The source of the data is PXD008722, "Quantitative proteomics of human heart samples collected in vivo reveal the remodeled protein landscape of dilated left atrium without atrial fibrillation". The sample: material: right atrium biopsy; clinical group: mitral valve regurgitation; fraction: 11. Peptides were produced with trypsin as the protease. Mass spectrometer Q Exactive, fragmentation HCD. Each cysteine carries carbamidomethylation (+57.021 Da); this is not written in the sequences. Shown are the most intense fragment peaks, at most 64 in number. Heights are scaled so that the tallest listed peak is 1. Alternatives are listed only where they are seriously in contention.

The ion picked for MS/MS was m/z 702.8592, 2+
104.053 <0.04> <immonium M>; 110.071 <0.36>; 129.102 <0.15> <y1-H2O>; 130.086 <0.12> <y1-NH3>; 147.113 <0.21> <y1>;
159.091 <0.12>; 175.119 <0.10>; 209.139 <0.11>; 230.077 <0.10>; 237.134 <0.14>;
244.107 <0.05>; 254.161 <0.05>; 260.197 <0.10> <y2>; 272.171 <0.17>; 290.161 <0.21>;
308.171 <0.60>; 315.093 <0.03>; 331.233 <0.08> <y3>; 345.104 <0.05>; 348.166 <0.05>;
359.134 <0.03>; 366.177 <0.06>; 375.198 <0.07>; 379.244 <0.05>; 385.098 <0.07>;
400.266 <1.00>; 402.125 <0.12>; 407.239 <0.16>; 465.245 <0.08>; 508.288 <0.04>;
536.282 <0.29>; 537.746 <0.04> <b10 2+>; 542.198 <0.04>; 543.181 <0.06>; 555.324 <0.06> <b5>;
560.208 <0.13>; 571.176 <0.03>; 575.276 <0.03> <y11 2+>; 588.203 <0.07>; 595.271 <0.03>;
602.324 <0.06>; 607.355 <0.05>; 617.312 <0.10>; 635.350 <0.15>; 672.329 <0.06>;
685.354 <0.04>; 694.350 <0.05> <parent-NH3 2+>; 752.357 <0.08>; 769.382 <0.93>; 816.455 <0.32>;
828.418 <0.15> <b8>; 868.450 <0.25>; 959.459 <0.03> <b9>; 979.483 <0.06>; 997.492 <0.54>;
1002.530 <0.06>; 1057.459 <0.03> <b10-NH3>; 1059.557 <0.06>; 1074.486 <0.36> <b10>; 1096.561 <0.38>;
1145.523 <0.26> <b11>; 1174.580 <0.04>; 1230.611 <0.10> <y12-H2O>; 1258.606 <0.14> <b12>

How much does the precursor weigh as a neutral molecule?
In daltons, 1403.704, from (m/z − 1.00728) × 2.

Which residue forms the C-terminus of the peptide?
The residue is lysine (K).

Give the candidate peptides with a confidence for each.
1. RVLGESGEMDALK, 99%
Apparently also in the isolation window: DNDGWLTSDPRK, 2+, precursor 702.33. Ions: b2 230.077, b3 345.104, y3 400.266, b4 402.125, b5 588.203, y5 602.324, y7 816.455, y8 1002.530, y9 1059.557, y10 1174.580